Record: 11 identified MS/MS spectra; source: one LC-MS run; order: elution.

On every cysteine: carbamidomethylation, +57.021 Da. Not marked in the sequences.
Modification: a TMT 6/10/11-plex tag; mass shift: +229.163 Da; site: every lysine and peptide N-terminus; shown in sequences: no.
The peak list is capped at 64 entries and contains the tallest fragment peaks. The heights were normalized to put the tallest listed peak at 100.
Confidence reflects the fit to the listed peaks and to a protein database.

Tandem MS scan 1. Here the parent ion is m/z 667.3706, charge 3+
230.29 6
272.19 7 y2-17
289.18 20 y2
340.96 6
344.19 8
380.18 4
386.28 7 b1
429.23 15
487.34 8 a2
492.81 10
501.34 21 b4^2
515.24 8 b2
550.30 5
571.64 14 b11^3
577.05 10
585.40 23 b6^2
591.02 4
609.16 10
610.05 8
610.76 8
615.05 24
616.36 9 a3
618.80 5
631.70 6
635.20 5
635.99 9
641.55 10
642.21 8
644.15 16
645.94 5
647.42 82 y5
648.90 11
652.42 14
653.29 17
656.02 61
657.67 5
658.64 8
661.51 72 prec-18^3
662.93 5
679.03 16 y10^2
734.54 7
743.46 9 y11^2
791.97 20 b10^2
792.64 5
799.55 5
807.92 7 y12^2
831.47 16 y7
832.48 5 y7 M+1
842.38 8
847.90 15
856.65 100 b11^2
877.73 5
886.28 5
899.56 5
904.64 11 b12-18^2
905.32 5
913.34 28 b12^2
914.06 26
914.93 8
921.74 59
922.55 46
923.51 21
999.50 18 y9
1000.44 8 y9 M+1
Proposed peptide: REEKPAPSTQENR [secure]
Modifications: only the fixed ones
Share of listed intensity explained: 49%
Bonds covered: 9 of 12

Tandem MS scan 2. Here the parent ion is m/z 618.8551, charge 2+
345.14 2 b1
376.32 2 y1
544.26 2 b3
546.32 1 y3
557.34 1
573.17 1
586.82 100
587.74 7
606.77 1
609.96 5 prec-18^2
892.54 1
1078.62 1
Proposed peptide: DAQM(+15.99)GIK [probable]
Modifications: oxidation on M4
Share of listed intensity explained: 9%
Bonds covered: 4 of 6

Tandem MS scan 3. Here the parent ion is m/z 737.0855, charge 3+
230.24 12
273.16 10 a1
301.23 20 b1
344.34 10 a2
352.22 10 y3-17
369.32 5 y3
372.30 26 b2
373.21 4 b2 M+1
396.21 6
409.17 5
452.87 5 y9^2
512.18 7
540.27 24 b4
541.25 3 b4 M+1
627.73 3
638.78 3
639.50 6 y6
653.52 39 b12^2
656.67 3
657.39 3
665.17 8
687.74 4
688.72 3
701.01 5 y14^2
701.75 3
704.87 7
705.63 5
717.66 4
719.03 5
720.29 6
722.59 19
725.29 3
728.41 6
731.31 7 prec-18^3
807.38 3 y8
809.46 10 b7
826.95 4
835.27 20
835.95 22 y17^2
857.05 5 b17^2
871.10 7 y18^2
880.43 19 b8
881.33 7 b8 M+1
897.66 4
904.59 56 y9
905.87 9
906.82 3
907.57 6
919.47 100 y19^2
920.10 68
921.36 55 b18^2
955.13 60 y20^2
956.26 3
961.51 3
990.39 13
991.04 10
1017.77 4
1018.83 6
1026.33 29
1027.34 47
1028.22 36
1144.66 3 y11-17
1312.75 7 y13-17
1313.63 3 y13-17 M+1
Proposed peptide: AAPAPTAAPATRPPAAAQPPR [secure]
Modifications: only the fixed ones
Share of listed intensity explained: 58%
Bonds covered: 11 of 20

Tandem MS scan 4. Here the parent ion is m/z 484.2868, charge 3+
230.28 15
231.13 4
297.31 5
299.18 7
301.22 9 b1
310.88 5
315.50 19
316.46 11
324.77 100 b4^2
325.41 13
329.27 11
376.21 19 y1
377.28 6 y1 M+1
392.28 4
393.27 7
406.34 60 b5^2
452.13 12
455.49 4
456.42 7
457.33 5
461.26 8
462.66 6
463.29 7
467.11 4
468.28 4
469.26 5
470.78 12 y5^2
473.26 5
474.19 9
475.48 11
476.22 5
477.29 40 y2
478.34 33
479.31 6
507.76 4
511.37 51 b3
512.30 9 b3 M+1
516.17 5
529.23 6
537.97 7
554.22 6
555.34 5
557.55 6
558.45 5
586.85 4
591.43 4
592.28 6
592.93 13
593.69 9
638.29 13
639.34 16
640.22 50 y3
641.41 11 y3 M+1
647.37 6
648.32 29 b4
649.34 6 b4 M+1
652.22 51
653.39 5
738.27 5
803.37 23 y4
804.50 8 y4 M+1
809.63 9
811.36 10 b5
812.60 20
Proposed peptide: APIHYYTK [secure]
Modifications: only the fixed ones
Share of listed intensity explained: 50%
Bonds covered: 6 of 7

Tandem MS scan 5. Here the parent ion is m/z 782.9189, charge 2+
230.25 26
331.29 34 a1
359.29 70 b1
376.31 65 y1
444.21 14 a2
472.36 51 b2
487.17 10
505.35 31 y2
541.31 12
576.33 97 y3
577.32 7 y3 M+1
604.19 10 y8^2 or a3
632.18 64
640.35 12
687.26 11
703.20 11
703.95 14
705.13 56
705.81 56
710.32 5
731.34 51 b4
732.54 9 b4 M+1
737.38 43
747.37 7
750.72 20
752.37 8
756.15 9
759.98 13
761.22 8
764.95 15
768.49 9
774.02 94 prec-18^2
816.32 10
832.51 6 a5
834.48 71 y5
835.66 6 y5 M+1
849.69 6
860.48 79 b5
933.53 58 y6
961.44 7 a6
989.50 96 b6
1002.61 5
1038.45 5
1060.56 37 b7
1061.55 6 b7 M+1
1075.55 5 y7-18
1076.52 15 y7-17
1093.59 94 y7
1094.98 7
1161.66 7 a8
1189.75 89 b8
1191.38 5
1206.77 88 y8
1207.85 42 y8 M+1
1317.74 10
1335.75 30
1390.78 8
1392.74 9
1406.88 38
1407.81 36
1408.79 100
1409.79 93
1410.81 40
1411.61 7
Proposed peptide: ELCVEEAEK [secure]
Modifications: only the fixed ones
Share of listed intensity explained: 60%
Bonds covered: 8 of 8

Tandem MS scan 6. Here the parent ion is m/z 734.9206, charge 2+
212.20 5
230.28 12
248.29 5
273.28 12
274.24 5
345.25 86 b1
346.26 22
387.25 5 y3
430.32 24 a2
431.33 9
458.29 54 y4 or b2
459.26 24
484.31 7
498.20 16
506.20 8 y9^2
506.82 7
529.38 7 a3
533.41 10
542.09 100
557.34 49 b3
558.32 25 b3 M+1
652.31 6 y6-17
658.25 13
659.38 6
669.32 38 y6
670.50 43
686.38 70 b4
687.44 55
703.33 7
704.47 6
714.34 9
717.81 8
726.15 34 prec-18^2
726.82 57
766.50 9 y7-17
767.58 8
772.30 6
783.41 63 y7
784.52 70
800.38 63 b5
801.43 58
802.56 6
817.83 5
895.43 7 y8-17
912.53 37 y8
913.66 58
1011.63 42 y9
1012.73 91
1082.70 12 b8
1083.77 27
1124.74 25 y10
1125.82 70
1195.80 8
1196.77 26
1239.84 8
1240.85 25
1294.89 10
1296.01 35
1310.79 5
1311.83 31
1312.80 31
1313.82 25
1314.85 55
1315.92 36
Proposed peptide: DIVENPNALVR [secure]
Modifications: only the fixed ones
Share of listed intensity explained: 37%
Bonds covered: 6 of 10

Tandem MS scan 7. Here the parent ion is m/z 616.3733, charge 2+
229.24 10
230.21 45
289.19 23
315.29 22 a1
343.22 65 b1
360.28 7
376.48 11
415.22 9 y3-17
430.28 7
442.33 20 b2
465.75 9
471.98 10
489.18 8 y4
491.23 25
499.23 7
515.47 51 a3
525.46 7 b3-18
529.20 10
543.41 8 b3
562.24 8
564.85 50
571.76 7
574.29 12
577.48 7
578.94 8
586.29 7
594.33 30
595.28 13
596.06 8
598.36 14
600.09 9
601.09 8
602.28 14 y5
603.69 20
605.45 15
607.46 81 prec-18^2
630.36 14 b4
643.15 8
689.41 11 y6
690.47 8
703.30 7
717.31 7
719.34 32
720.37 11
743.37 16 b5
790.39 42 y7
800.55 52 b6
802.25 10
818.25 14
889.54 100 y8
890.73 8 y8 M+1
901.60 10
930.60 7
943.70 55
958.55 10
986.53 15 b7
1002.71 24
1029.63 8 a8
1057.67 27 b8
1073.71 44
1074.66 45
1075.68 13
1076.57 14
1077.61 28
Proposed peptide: LVTSLGWAR [secure]
Modifications: only the fixed ones
Share of listed intensity explained: 44%
Bonds covered: 8 of 8

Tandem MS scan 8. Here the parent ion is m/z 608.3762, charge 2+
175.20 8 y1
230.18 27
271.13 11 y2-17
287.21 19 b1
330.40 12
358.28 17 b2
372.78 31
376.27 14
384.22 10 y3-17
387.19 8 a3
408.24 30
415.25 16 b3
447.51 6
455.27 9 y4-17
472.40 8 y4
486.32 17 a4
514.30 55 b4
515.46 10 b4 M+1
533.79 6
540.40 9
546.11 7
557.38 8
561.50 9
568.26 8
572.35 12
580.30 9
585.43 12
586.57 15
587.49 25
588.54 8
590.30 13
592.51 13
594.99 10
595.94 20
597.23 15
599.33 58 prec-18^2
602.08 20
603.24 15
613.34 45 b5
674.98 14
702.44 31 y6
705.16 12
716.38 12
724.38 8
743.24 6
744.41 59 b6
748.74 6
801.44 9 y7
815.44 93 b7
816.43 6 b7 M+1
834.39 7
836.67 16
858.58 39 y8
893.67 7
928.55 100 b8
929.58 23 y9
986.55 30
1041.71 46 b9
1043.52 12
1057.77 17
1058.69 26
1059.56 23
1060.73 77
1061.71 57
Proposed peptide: GAGVVMALIR [secure]
Modifications: only the fixed ones
Share of listed intensity explained: 50%
Bonds covered: 9 of 9

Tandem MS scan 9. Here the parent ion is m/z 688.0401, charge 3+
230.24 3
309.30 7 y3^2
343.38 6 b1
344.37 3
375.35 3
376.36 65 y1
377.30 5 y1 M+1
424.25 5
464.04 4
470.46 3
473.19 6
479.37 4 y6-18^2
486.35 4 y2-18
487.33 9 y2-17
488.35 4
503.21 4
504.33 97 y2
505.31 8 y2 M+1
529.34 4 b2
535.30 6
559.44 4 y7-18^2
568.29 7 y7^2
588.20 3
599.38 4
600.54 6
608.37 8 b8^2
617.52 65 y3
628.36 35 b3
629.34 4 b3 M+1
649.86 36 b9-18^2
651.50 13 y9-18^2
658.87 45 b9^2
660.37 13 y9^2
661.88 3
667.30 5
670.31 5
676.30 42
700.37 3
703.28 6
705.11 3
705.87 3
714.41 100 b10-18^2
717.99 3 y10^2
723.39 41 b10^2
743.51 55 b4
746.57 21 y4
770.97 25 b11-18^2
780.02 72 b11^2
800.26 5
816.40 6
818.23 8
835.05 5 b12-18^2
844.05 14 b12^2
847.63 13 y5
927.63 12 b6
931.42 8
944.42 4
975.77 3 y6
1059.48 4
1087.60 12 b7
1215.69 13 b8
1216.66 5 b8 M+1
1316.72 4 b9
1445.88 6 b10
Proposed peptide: LWVDPSCQTELQK [secure]
Modifications: only the fixed ones
Share of listed intensity explained: 84%
Bonds covered: 11 of 12

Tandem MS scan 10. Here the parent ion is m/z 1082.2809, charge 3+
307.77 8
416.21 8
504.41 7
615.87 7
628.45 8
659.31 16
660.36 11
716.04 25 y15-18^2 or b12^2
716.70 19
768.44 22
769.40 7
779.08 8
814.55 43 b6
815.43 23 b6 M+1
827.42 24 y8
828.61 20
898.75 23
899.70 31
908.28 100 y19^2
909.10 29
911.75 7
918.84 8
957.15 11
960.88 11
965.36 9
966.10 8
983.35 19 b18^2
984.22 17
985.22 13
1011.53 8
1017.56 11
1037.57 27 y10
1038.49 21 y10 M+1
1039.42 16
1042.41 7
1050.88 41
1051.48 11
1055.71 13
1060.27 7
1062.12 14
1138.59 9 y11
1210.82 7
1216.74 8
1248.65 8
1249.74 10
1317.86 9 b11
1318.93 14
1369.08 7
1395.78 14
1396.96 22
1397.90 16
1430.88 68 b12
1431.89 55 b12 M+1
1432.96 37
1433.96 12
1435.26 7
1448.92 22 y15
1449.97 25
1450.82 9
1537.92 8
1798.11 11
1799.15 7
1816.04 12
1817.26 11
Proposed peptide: LQSGQAPPPLVLPPATPAAATPLPQTPASAR [probable]
Modifications: only the fixed ones
Share of listed intensity explained: 39%
Bonds covered: 8 of 30

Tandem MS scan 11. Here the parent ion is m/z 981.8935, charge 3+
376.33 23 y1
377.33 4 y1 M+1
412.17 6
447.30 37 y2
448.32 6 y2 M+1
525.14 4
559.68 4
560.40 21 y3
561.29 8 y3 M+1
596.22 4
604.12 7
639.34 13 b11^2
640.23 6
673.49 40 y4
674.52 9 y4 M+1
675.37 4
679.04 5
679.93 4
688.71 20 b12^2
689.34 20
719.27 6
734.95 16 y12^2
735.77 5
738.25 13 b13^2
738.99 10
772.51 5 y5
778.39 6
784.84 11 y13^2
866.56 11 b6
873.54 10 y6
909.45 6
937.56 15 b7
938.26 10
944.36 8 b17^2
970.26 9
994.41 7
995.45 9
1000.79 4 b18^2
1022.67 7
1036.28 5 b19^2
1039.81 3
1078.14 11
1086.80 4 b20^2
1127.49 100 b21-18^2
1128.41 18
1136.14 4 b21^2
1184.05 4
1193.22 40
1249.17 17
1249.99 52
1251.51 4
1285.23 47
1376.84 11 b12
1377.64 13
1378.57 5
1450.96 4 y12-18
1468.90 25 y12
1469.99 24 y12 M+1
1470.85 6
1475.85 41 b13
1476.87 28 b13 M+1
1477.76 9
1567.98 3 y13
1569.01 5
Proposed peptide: LSM(+15.99)AAFAGPDAVVPAQDLATVLLAK [secure]
Modifications: oxidation on M3
Share of listed intensity explained: 58%
Bonds covered: 13 of 24

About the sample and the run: The specimen is from Paratrimastix pyriformis. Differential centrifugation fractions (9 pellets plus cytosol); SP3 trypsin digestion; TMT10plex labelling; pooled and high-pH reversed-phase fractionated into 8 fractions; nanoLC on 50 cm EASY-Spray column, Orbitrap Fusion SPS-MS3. Conditions of this sample: material: cells; tmt channels: differential centrifugation subcellular fractions (LOPIT). Proteins were subjected to digestion with trypsin. Peptides were fragmented with CID and the spectra were recorded on Orbitrap Fusion. MS2 resolution: low (0.5 m/z tolerance).